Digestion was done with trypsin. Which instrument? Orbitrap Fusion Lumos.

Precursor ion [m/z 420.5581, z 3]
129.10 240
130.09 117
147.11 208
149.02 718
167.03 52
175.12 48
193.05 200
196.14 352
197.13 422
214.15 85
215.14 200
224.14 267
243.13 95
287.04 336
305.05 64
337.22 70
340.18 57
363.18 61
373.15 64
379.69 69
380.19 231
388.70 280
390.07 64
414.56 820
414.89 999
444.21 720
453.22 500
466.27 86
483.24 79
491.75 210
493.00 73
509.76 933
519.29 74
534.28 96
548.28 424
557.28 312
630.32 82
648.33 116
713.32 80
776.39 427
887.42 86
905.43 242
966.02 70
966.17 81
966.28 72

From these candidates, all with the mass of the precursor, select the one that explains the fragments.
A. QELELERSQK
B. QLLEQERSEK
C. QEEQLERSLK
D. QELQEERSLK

B (QLLEQERSEK). Count the b and y ions that match: 2 for A, 10 for B, 2 for C and 2 for D.

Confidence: very high, 99%
Fragment assignments:
- y1+, 147.11
- y3+, 363.18
- y4+, 519.29
- y5+, 648.33
- y6+, 776.39
- y6++, 388.70
- y7+, 905.43
- y7++, 453.22
- y8++, 509.76
- y8+++, 340.18
- b9++, 557.28
- y1-H2O+, 129.10
- y1-NH3+, 130.09
- y5-H2O+, 630.32
- y6-H2O++, 379.69
- y6-NH3++, 380.19
- y7-H2O+, 887.42
- y7-H2O++, 444.21
- b2-H2O+, 224.14
- b3-H2O+, 337.22
- b4-H2O+, 466.27
- b9-H2O++, 548.28
- a2+, 214.15
- p-H2O+++, 414.56
- internal LE-CO, 215.14
- internal LE, 243.13
- p-H2O+++ isotope, 414.89